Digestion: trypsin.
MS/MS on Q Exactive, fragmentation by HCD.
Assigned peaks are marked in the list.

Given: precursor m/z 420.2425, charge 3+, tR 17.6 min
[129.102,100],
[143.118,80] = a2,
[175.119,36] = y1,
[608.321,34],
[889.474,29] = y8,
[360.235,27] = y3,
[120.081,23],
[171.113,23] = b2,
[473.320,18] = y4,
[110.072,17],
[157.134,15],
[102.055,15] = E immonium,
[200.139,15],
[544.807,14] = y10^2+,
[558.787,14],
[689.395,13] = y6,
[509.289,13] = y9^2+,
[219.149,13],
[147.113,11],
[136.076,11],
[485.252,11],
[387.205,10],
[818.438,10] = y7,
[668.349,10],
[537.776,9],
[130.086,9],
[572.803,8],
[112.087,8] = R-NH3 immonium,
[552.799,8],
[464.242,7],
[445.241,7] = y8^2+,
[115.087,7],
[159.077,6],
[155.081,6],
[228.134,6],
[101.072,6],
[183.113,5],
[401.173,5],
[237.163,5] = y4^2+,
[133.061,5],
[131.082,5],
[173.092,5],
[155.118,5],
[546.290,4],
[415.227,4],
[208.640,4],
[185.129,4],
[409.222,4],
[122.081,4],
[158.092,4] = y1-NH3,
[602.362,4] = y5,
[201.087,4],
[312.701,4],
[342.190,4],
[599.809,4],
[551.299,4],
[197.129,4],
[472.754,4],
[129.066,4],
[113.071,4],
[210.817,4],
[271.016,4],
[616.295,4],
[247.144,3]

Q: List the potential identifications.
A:
1. AVAKAESELGKR (prob. 99%)